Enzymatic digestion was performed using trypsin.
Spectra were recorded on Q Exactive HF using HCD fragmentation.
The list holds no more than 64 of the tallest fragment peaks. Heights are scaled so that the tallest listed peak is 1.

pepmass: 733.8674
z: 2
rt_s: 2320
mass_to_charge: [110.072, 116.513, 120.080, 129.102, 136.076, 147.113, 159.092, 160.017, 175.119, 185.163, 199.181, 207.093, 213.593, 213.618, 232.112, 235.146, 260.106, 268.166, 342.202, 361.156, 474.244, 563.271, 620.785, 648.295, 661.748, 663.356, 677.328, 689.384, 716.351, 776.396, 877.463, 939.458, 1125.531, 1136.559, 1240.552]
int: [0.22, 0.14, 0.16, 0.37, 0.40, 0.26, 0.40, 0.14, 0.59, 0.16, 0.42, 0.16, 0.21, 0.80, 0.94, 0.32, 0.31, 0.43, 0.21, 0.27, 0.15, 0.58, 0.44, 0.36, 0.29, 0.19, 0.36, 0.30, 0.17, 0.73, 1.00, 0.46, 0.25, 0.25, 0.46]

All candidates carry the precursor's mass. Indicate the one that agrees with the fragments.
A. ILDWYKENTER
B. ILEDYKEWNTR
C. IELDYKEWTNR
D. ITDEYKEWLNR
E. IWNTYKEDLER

A fits best.

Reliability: 0.99
Assigned peaks:
* 175.119 = y1
* 648.295 = y5
* 776.396 = y6
* 939.458 = y7
* 1125.531 = y8
* 563.271 = y8^2
* 1240.552 = y9
* 620.785 = y9^2
* 677.328 = y10^2
* 342.202 = b3
* 199.181 = a2
* 136.076 = imm(Y)
* 159.092 = imm(W)